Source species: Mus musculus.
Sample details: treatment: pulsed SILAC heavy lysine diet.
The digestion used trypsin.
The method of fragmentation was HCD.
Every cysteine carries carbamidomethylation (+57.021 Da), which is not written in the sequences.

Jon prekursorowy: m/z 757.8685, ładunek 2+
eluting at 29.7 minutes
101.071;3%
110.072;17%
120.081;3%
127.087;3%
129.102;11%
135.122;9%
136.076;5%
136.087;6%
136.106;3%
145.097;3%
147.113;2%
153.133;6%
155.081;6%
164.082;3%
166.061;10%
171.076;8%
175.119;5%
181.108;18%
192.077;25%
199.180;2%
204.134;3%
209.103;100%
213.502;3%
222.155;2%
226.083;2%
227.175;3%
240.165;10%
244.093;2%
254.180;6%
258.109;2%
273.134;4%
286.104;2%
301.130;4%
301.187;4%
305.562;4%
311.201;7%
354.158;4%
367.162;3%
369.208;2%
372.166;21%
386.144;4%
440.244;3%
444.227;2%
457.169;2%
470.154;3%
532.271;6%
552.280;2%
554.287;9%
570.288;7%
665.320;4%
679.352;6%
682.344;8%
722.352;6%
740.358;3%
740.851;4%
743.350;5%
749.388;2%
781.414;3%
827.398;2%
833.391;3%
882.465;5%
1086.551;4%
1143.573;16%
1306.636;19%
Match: AHYGGFTVQNEASK(+6.02)
Est. probability: 99%
Could also be: none
PTMs: a heavy SILAC label on K14
Calculated monoisotopic mass: 1513.7257 Da
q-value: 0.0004
Protein match: Fibrinogen beta chain (Fgb, Q8K0E8)
Species: Mus musculus
Order taken from the database: G5-F6
Fragment matches: 153.13: y1; 240.17: y2; 311.20: y3; 440.24: y4; 554.29: y5; 682.34: y6; 781.41: y7; 882.47: y8; 1086.55: y10; 1143.57: y11; 1306.64: y12; 722.35: y13 2+; 209.10: b2; 372.17: b3; 833.39: b8; 135.12: y1-H2O; 136.11: y1-NH3; 222.16: y2-H2O; 665.32: y6-NH3; 354.16: b3-H2O; 181.11: a2; 226.08: internal NE-H2O; 244.09: internal NE; 273.13: internal HY-CO; 301.13: internal HY; 101.07: immonium Q; 110.07: immonium H; 120.08: immonium F; 136.08: immonium Y